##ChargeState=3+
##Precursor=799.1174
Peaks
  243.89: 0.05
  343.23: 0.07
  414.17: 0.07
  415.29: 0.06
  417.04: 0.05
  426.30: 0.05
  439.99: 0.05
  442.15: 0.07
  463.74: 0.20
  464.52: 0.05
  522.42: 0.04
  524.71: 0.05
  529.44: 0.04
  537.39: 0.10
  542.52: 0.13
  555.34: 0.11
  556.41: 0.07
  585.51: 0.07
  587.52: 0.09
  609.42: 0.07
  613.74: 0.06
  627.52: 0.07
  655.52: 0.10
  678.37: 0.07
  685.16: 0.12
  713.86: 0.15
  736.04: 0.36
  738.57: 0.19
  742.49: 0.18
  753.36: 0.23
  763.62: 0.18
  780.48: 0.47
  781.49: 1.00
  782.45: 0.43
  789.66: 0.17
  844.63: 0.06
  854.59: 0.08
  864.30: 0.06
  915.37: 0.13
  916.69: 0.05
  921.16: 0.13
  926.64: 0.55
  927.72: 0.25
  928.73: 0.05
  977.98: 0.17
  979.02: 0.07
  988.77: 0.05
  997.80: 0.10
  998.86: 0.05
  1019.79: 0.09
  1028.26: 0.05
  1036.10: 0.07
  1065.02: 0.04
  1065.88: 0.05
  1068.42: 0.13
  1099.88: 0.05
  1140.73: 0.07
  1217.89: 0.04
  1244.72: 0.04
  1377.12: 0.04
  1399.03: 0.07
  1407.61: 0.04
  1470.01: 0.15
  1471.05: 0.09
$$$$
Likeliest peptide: DLNVIGFGLIGWLAPSSIPAIGGK
ID confidence: high
Could also be: -
PTMs: none
Calculated monoisotopic mass: 2394.3311 Da
Error: -0.3 ppm
Share of listed intensity explained: 43%
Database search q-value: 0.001
Observed mass: 2394.330 Da
Residues whose order the peaks leave open: L2-N3, G6-G11, W12-L13, P15-S16, P19-I21, G22-K24
Peak annotations:
781.49 → y16-18(2+)
926.64 → y10
463.74 → y10(2+)
742.49 → y8
977.98 → y20(2+)
1470.01 → b14
542.52 → y6
921.16 → y19(2+)
1068.42 → b21(2+)
555.34 → b5
655.52 → y7
997.80 → y11
537.39 → b5-18
1471.05 → b14+i
343.23 → b3
1140.73 → y23(2+)
442.15 → b4
1399.03 → b13
998.86 → y11+i
1099.88 → b11

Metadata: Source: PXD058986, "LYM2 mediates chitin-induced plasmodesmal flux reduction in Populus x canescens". The biological material was derived from Populus tremula x Populus alba. Recorded for this sample: strain: INRA 717-1B4; material: leaf; extract: chitin bead affinity pull-down, SDS-PAGE gel slice in-gel tryptic digest. Digest: trypsin. Which instrument? LTQ Orbitrap Velos. Fragment tolerance: 0.5 m/z.